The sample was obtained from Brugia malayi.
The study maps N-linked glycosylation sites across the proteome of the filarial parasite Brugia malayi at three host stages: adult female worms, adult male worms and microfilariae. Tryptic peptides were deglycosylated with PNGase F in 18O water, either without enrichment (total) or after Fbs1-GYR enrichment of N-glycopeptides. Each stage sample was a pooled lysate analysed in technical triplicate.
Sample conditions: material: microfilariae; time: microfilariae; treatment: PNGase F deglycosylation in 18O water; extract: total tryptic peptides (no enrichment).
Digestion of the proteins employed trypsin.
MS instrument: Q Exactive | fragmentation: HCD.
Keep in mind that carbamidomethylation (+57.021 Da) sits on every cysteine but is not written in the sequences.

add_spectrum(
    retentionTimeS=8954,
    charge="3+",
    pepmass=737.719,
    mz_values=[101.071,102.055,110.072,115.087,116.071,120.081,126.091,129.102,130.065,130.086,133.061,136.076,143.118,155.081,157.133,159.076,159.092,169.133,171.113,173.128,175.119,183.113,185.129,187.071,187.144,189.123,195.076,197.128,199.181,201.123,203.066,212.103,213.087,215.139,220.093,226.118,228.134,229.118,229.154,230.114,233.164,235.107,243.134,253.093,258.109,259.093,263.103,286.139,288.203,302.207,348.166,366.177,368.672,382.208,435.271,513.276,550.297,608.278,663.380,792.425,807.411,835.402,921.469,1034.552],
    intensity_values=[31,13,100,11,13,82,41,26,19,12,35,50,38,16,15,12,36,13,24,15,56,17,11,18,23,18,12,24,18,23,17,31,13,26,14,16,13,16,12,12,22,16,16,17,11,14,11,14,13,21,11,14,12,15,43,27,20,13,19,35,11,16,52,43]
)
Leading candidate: IDHQNQVQTLLEEIDFIR, 99%
Explained intensity: 42%; Bonds covered: 13 of 17; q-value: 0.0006
Identified fragments: 101.071 is immonium Q | 102.055 is immonium E | 110.072 is immonium H | 120.081 is immonium F | 175.119 is y1 | 201.123 is a2 | 229.118 is b2 | 288.203 is y2 | 348.166 is b3-H2O | 366.177 is b3 | 368.672 is b6++ | 435.271 is y3 | 550.297 is y4 | 608.278 is b5 | 663.380 is y5 | 792.425 is y6 | 807.411 is a7 | 835.402 is b7 | 921.469 is y7 | 1034.552 is y8